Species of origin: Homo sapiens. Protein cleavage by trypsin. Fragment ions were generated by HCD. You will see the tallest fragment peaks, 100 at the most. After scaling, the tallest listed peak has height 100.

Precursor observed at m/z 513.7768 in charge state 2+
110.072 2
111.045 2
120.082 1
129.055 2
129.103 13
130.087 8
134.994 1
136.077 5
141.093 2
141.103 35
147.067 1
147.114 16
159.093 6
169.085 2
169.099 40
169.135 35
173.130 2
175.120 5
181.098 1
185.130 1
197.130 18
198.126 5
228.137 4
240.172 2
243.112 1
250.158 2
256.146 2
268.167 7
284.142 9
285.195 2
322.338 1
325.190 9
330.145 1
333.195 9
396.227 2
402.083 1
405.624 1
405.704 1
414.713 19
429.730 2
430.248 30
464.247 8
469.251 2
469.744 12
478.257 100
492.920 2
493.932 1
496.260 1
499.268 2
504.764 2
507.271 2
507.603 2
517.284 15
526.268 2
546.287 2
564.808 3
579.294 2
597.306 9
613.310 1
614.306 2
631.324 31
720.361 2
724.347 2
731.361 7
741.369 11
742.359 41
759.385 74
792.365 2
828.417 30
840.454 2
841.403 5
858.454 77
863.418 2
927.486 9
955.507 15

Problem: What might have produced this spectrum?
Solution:
1. APVQNSPWK (0.99)

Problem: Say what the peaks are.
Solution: 147.114 [y1] | 333.195 [y2] | 430.248 [y3] | 517.284 [y4] | 631.324 [y5] | 759.385 [y6] | 858.454 [y7] | 429.730 [y7++] | 955.507 [y8] | 478.257 [y8++] | 169.099 [b2] | 268.167 [b3] | 396.227 [b4] | 597.306 [b6] | 129.103 [y1-H2O] | 130.087 [y1-NH3] | 499.268 [y4-H2O] | 613.310 [y5-H2O] | 741.369 [y6-H2O] | 742.359 [y6-NH3] | 469.251 [y8-H2O++] | 469.744 [y8-NH3++] | 250.158 [b3-H2O] | 579.294 [b6-H2O] | 863.418 [b8-NH3] | 141.103 [a2] | 240.172 [a3] | 169.135 [PV-CO internal] | 197.130 [PV internal] | 228.137 [VQ internal] | 243.112 [QN internal] | 256.146 [PW-CO internal] | 284.142 [PW internal] | 325.190 [PVQ internal] | 330.145 [QNS internal] | 526.268 [PVQNS internal] | 159.093 [immonium W]